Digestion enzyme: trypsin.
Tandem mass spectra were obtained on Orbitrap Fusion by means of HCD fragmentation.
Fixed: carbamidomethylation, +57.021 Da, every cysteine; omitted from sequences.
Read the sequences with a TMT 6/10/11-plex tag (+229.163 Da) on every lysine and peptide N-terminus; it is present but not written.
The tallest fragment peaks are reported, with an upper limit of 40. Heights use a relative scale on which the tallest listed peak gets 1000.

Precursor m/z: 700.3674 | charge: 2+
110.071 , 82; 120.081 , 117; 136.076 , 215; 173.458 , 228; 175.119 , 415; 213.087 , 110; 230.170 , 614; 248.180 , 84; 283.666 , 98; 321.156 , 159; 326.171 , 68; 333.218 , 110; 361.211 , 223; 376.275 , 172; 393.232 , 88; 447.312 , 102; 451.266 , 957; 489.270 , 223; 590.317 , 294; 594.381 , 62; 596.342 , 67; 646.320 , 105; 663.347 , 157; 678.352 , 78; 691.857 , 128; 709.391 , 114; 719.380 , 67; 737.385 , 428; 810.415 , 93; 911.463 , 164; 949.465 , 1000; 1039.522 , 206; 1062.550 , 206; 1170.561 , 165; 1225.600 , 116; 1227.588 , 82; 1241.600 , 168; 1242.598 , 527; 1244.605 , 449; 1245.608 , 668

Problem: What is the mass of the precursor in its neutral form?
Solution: Neutral mass = 2 × (m/z − 1.00728) = 1398.720 Da.

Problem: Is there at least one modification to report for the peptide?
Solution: No modifications to list.

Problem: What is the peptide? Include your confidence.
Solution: MQTFPDLYR
Certainty: 99%
Next best: -

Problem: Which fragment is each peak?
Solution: imm(F) 120.081, imm(Y) 136.076, y1 175.119, int(PD) 213.087, cleaved tag 230.170, y2-NH3 321.156, int(PDL) 326.171, a1 333.218, b1 361.211, y3 451.266, b2 489.270, b3 590.317, y5-NH3 646.320, y5 663.347, parent-NH3^2 691.857, a4 709.391, b4-H2O 719.380, b4 737.385, y6 810.415, y7 911.463, b6 949.465, y8 1039.522, b7 1062.550